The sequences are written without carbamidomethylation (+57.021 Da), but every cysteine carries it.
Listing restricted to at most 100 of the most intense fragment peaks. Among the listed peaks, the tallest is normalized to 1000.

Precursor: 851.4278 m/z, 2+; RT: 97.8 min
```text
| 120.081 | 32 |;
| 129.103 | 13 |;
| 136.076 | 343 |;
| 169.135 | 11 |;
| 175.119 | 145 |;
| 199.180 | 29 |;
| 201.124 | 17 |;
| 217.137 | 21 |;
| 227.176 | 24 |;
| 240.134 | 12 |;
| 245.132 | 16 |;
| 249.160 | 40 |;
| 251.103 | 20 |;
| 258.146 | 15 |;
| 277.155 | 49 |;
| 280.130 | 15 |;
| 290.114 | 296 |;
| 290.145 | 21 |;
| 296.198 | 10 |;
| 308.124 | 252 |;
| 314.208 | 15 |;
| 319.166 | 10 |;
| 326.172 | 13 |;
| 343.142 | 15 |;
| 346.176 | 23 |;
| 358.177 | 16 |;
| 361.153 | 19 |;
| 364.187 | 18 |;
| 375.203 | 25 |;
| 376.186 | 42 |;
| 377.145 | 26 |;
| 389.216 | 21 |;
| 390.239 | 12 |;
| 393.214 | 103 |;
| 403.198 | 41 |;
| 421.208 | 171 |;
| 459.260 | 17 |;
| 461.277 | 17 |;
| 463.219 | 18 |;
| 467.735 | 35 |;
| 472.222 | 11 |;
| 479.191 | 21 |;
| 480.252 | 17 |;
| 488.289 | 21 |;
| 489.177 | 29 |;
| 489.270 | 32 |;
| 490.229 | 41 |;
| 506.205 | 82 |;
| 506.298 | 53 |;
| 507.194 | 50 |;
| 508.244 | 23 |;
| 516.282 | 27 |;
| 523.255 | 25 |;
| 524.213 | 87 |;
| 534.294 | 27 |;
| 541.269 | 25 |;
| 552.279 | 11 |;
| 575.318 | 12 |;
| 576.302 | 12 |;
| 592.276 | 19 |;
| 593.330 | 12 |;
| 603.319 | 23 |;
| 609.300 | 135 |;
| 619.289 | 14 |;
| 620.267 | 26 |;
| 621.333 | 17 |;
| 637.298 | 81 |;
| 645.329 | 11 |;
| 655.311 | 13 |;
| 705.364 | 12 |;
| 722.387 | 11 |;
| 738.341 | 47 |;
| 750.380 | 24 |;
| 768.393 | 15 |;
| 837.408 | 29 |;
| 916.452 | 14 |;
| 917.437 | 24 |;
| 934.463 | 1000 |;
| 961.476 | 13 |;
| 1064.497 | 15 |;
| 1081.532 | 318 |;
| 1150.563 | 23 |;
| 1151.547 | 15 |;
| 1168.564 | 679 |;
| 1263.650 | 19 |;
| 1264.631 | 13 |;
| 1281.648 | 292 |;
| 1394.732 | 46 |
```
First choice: GSYLLSFPVEGYVDR (very high)
Chemical formula: C79H116N18O24 | Theoretical neutral mass: 1700.8410 Da | Intensity explained: 83% | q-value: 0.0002 | Observed mass: 1700.841 Da
Labelled peaks: 934.463: y8; 1168.564: y10; 136.076: imm Y; 1081.532: y9; 290.114: b3-18; 1281.648: y11; 308.124: b3; 421.208: b4; 175.119: y1; 609.300: y5; 393.214: a4; 506.298: a5; 277.155: int YL; 738.341: y6; 1394.732: y12; 403.198: b4-18; 249.160: int YL-28; 467.735: y8(2+); 120.081: imm F; 837.408: y7; 199.180: int LL-28; 534.294: b5; 516.282: b5-18; 541.269: y9(2+); 750.380: b7-18; 227.176: int LL; 917.437: y8-17; 603.319: b6-18; 346.176: int SYL-18; 389.216: y3; 290.145: y2; 251.103: int SY; 592.276: y5-17; 364.187: int SYL; 461.277: int LLSF; 201.124: int LS; 1064.497: y9-17; 280.130: a3; 768.393: b7; 1151.547: y10-17; 314.208: int LLS; 916.452: y8-18; 1264.631: y11-17; 326.172: int PVE; 390.239: int YLL; 645.329: int PVEGYV; 552.279: y4; 296.198: int LLS-18

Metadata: The sample originates from Methylocystis hydrogenophila. The study tests whether the type IIa methanotroph Methylocystis sp. strain SC2 can use hydrogen together with methane to raise biomass and protein yield. Cultures were grown at different CH4/O2 ratios with or without added H2, and their proteomes were compared by label-free proteomics. Sample details: strain: SC2; material: cells. The digest was prepared with trypsin. Measurements were performed with Q Exactive as the instrument.